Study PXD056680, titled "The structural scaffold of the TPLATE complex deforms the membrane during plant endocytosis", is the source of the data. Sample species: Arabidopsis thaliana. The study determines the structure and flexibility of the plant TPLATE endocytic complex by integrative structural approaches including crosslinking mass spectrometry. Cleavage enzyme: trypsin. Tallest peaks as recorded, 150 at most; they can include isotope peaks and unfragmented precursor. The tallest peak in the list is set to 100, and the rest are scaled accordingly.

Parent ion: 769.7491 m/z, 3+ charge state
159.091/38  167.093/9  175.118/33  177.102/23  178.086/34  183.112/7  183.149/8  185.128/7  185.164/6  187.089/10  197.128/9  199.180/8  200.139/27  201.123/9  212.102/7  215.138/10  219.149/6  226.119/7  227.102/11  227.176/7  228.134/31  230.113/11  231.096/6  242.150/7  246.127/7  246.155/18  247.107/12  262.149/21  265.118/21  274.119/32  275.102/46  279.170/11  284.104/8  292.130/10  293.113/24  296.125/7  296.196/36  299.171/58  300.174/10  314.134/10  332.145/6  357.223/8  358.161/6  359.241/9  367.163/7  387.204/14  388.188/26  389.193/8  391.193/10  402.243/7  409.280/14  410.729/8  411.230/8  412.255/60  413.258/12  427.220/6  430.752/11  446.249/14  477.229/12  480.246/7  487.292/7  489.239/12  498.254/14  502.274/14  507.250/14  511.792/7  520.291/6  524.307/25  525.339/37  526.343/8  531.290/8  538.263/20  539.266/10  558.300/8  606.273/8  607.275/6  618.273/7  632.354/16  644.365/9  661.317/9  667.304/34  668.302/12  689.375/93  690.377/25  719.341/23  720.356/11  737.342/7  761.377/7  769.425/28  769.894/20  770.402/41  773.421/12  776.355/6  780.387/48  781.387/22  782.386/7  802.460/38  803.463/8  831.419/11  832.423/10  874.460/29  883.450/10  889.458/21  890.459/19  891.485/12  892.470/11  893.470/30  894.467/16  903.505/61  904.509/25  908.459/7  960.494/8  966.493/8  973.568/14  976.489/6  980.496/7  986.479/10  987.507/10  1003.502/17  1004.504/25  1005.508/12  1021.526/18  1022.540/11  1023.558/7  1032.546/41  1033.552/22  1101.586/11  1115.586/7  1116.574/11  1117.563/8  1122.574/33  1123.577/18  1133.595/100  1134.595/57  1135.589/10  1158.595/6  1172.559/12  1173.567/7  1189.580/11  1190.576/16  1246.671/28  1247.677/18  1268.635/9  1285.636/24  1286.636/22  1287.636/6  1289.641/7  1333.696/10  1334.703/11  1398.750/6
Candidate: [+57.0215]-VAAILPESALYTQLLEFESR [0.75]; alternatively other [0.25]
Fragment annotation: 175.118 is y1; 200.139 is a2; 228.134 is b2; 262.149 is y2; 296.125 is internal PES-H2O; 299.171 is b3; 300.174 is b3 13C; 314.134 is internal PES; 391.193 is y3; 412.255 is b4; 413.258 is b4 13C; 427.220 is internal LPES; 498.254 is internal PESAL; 525.339 is b5; 526.343 is b5 13C; 538.263 is y4; 539.266 is y4 13C; 661.317 is internal PESALY; 667.304 is y5; 668.302 is y5 13C; 780.387 is y6; 781.387 is y6 13C; 782.386 is y6 13C2; 891.485 is b9-H2O; 893.470 is y7; 894.467 is y7 13C; 1004.504 is y8-NH3; 1005.508 is y8-NH3 13C; 1021.526 is y8; 1122.574 is y9; 1123.577 is y9 13C; 1285.636 is y10; 1286.636 is y10 13C; 1287.636 is y10 13C2